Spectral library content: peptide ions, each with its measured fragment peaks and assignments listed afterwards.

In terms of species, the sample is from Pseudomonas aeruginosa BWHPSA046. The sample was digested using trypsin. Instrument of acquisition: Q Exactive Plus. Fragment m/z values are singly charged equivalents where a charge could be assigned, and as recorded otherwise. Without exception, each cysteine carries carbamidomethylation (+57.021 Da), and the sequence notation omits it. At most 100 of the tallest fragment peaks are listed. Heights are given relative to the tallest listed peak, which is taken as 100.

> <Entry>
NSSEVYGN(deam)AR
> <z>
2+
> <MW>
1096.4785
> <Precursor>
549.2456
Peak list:
moz = 86.097, relInt = 16
moz = 97.834, relInt = 19
moz = 99.891, relInt = 16
moz = 101.072, relInt = 49
moz = 102.056, relInt = 34, label = imm(E)
moz = 108.167, relInt = 14
moz = 115.306, relInt = 14
moz = 144.114, relInt = 21
moz = 167.057, relInt = 20
moz = 174.088, relInt = 18, label = a2
moz = 175.119, relInt = 23, label = y1
moz = 178.053, relInt = 24
moz = 202.082, relInt = 36, label = b2
moz = 225.042, relInt = 18
moz = 246.155, relInt = 100, label = y2
moz = 251.101, relInt = 16
moz = 283.968, relInt = 15
moz = 290.171, relInt = 21
moz = 333.019, relInt = 16
moz = 354.237, relInt = 16
moz = 360.187, relInt = 18
moz = 400.145, relInt = 17, label = b4-H2O
moz = 409.396, relInt = 16
moz = 418.205, relInt = 20, label = y4
moz = 460.952, relInt = 72
moz = 467.809, relInt = 17
moz = 560.282, relInt = 18
moz = 561.279, relInt = 34
moz = 581.266, relInt = 55, label = y5
moz = 680.332, relInt = 49, label = y6
moz = 683.248, relInt = 19
moz = 809.388, relInt = 18, label = y7
moz = 862.445, relInt = 17
moz = 896.409, relInt = 37, label = y8
moz = 1007.739, relInt = 20
moz = 1096.558, relInt = 61
moz = 1116.089, relInt = 20
Probability: 0.99

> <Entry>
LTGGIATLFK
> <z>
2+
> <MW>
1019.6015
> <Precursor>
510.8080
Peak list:
moz = 72.082, relInt = 11
moz = 74.061, relInt = 6, label = imm(T)
moz = 84.045, relInt = 2
moz = 84.082, relInt = 9, label = imm(K-NH3)
moz = 86.097, relInt = 100, label = imm(L/I)
moz = 88.040, relInt = 2
moz = 91.058, relInt = 2
moz = 101.071, relInt = 1
moz = 110.072, relInt = 7
moz = 120.081, relInt = 27, label = imm(F)
moz = 127.087, relInt = 9
moz = 129.102, relInt = 5, label = y1-H2O
moz = 136.075, relInt = 5
moz = 142.122, relInt = 12
moz = 147.112, relInt = 4, label = y1
moz = 152.107, relInt = 7
moz = 155.510, relInt = 1
moz = 159.077, relInt = 3, label = TG internal
moz = 160.188, relInt = 1
moz = 169.134, relInt = 6
moz = 173.129, relInt = 4
moz = 175.119, relInt = 5
moz = 187.144, relInt = 41, label = a2
moz = 197.130, relInt = 2, label = b2-H2O
moz = 201.123, relInt = 2
moz = 215.139, relInt = 19, label = b2
moz = 216.096, relInt = 1, label = TGG internal
moz = 228.134, relInt = 2, label = GGI internal
moz = 232.409, relInt = 2
moz = 239.112, relInt = 2
moz = 294.181, relInt = 6, label = y2
moz = 382.208, relInt = 5
moz = 400.220, relInt = 2
moz = 407.266, relInt = 4, label = y3
moz = 421.991, relInt = 5
moz = 423.988, relInt = 3
moz = 446.228, relInt = 1
moz = 495.294, relInt = 5, label = b6-H2O
moz = 505.443, relInt = 2
moz = 508.313, relInt = 4, label = y4
moz = 579.347, relInt = 11, label = y5
moz = 749.454, relInt = 4, label = y7
moz = 762.402, relInt = 2
moz = 806.475, relInt = 48, label = y8
moz = 818.458, relInt = 2
moz = 907.522, relInt = 17, label = y9
moz = 917.512, relInt = 2
moz = 1235.626, relInt = 17
Probability: 0.99

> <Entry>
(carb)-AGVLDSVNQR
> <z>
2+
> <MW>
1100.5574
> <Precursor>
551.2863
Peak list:
moz = 84.045, relInt = 8, label = imm(Q-NH3)
moz = 84.081, relInt = 7
moz = 86.097, relInt = 64, label = imm(L/I)
moz = 87.056, relInt = 7, label = a1
moz = 87.486, relInt = 2
moz = 88.040, relInt = 5, label = imm(D)
moz = 88.640, relInt = 2
moz = 90.263, relInt = 2
moz = 101.071, relInt = 3, label = imm(Q)
moz = 102.055, relInt = 9
moz = 110.072, relInt = 10
moz = 115.051, relInt = 8, label = b1
moz = 120.081, relInt = 14
moz = 126.770, relInt = 2
moz = 127.087, relInt = 7
moz = 129.066, relInt = 3
moz = 129.102, relInt = 17, label = GV-CO internal
moz = 132.477, relInt = 2
moz = 136.076, relInt = 13
moz = 139.176, relInt = 2
moz = 143.118, relInt = 4
moz = 147.113, relInt = 4
moz = 157.097, relInt = 6, label = GV internal
moz = 159.091, relInt = 3
moz = 172.071, relInt = 28, label = b2
moz = 175.119, relInt = 19, label = y1
moz = 181.097, relInt = 6
moz = 185.091, relInt = 3
moz = 185.129, relInt = 5
moz = 200.103, relInt = 4
moz = 200.140, relInt = 6
moz = 201.124, relInt = 4, label = LD-CO internal
moz = 217.133, relInt = 5
moz = 226.120, relInt = 3
moz = 228.135, relInt = 8
moz = 229.119, relInt = 6, label = LD internal
moz = 232.928, relInt = 2
moz = 243.146, relInt = 37, label = a3
moz = 245.078, relInt = 6
moz = 245.129, relInt = 3
moz = 271.140, relInt = 53, label = b3
moz = 274.184, relInt = 3
moz = 284.087, relInt = 7
moz = 352.653, relInt = 3
moz = 407.717, relInt = 3
moz = 417.223, relInt = 10, label = y3
moz = 462.947, relInt = 5
moz = 511.326, relInt = 12
moz = 515.298, relInt = 3
moz = 516.290, relInt = 6, label = y4
moz = 517.268, relInt = 5
moz = 523.220, relInt = 4
moz = 528.730, relInt = 4
moz = 534.279, relInt = 3
moz = 542.249, relInt = 3
moz = 603.320, relInt = 46, label = y5
moz = 614.326, relInt = 5
moz = 703.374, relInt = 3
moz = 718.346, relInt = 63, label = y6
moz = 790.380, relInt = 3
moz = 812.371, relInt = 4
moz = 813.427, relInt = 3, label = y7-H2O
moz = 831.431, relInt = 100, label = y7
moz = 936.499, relInt = 4
moz = 987.510, relInt = 10, label = y9
Probability: 0.85